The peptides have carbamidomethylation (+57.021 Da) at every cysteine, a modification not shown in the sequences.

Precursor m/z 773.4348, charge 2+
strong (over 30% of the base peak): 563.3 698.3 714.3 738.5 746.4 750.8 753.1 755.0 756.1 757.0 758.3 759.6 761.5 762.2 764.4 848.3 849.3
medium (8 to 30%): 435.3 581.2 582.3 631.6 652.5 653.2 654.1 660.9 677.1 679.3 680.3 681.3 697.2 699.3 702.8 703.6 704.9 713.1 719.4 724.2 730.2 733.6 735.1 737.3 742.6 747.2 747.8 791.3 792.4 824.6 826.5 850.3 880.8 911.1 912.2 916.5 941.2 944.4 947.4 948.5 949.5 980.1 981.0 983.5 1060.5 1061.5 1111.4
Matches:
- ASLDVLVGDLQFLR 90%
Monoisotopic mass: 1544.8562 Da; Precursor mass error: -0.8 ppm; Share of listed intensity explained: 29%; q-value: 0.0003; Stretches of unproven order: A1-V5, D9-L10, Q11-R14
Peak identities:
mz,ion
563.3,y4
581.2,b6-H2O
680.3,b7-H2O
698.3,b7
699.3,b7 M+1
737.3,b8-H2O
764.4,precursor-H2O(2+)
791.3,y6
848.3,y7
849.3,y7 M+1
947.4,y8
948.5,y8 M+1
983.5,b10
1060.5,y9
1061.5,y9 M+1

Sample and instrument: Peptides were produced with trypsin as the protease. The fragments were produced by CID. Fragment masses are of low resolution, good to about 0.5 m/z.